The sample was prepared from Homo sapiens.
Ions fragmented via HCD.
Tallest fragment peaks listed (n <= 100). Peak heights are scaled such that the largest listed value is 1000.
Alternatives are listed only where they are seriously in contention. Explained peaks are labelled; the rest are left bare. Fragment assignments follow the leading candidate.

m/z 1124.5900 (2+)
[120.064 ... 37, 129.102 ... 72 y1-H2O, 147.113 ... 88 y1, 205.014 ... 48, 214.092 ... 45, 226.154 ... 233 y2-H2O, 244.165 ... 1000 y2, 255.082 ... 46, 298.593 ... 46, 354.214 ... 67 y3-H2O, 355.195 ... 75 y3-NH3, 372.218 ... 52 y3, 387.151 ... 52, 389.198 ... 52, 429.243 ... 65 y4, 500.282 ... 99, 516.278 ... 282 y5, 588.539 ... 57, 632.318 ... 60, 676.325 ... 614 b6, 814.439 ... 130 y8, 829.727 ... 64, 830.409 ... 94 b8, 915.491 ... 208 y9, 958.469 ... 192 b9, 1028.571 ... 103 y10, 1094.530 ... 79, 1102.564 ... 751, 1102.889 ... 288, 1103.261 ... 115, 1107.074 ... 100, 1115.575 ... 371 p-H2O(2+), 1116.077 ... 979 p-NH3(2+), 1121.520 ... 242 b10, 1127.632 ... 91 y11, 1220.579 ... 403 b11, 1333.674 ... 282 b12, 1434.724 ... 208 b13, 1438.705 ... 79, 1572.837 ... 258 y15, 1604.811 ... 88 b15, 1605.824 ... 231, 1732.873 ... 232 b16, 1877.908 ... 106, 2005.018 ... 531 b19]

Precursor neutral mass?
From (m/z − 1.00728) × 2 we get 2247.165 Da.

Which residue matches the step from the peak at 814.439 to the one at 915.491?
The step is 101.052; threonine (T) has residue mass 101.048 and matches it.

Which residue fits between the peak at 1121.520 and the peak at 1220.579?
A residue mass of 99.068, that of valine (V), matches the observed gap of 99.059.

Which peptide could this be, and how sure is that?
#1 RESTTTPGQYVLTGLQSGQPK (prob. 0.90)

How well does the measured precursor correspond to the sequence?
Computed m/z 1124.5820, giving +7.1 ppm error.

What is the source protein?
SHC-transforming protein 1 (SHC1, P29353), residues 511 to 531.